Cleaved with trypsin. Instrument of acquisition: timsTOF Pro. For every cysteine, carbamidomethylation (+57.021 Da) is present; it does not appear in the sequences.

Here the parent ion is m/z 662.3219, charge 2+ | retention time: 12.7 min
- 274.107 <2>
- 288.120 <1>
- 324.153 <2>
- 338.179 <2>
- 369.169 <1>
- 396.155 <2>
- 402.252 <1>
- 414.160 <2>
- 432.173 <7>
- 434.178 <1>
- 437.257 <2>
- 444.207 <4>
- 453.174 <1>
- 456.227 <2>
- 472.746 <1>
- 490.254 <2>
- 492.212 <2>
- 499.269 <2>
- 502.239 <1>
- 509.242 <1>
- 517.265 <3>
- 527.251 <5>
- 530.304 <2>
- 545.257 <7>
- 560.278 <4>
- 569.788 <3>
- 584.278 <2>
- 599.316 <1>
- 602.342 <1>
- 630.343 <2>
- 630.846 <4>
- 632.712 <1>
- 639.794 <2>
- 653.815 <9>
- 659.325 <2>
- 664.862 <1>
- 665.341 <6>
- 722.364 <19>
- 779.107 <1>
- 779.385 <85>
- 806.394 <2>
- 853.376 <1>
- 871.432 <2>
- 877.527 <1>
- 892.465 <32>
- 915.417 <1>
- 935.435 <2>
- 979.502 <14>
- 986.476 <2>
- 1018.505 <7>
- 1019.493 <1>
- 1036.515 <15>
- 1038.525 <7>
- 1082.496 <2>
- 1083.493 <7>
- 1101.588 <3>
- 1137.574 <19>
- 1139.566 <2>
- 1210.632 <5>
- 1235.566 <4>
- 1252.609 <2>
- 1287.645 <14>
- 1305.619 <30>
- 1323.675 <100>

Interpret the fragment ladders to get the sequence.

Precursor at m/z 662.3219 and 2+, hence neutral mass 1322.629 Da.

y ions: C-terminus first, starting mass water plus a proton (19.018):
y2 338.179: +319.161 = tentatively R + Y, order unknown
y3 437.257: +99.078 = V
y5 665.341: +228.084 = tentatively M + P, or N + N, order unknown
y6 722.364: +57.023 = G
y7 779.385: +57.021 = G
y8 892.465: +113.080 = L/I
y9 979.502: +87.037 = S
y10 1036.515: +57.013 = G
y11 1137.574: +101.059 = T
y12 1252.609: +115.035 = D
From the last y ion to the whole peptide (MH+): 71.03 = A

b ions read from the N-terminal end; the starting point is a proton (1.007):
b 288.120: +287.113 = tentatively T + W, order unknown
b 432.173: +144.053 = tentatively G + S, order unknown
b 545.257: +113.084 = L/I

From these steps alone: ADTGSLGG[228.084 Da]V[319.161 Da]. L is written for L/I.

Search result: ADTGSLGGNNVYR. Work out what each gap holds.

228.084 = NN (calculated 228.086)
319.161 = YR (calculated 319.164)
Whole peptide: calculated 1322.621 Da, measured 1322.629.

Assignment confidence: 99%
Interpreted peaks: 779.385 y7+; 892.465 y8+; 1137.574 y11+; 722.364 y6+; 1036.515 y10+; 979.502 y9+; 653.815 parent-NH3++; 1018.505 y10-H2O+; 432.173 b5+; 545.257 b6+; 665.341 y5+; 527.251 b6-H2O+; 560.278 y11-H2O++; 1235.566 y12-NH3+; 517.265 a6+; 437.257 y3+; 1252.609 y12+; 414.160 b5-H2O+; 338.179 y2+; 274.107 internal DTG; 584.278 b7-H2O+; 490.254 y9++; 986.476 b11+; 1019.493 y10-NH3+; 288.120 b3+